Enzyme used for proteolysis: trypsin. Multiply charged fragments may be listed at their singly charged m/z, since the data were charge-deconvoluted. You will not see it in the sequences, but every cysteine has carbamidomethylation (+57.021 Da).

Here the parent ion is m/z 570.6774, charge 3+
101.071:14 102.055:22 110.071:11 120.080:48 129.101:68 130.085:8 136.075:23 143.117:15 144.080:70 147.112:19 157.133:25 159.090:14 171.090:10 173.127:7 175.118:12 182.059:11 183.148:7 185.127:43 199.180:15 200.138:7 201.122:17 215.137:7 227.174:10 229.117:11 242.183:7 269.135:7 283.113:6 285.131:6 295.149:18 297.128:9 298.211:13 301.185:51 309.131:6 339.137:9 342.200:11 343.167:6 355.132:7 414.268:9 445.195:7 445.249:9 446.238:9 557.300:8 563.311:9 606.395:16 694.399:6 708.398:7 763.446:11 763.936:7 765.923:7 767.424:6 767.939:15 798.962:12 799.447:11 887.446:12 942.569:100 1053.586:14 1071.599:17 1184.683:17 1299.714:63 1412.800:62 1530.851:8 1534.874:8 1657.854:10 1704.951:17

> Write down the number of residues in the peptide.
15 residues.

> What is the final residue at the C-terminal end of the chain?
R (arginine).

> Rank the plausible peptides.
IAILDIEPQTLKTVR (very strong)

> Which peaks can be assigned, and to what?
y1 = 175.12, y8 = 942.57, y9 = 1071.60, y10 = 1184.68, y11 = 1299.71, y12 = 1412.80, y13^2+ = 763.45, y14^2+ = 798.96, b2 = 185.13, b3 = 298.21, y9-H2O = 1053.59, a2 = 157.13, internal ILD = 342.20, Imm-Q = 101.07, Imm-E = 102.06

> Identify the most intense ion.
m/z 942.569 corresponds to y8, i.e. the last 8 residues (PQTLKTVR), charge 1+.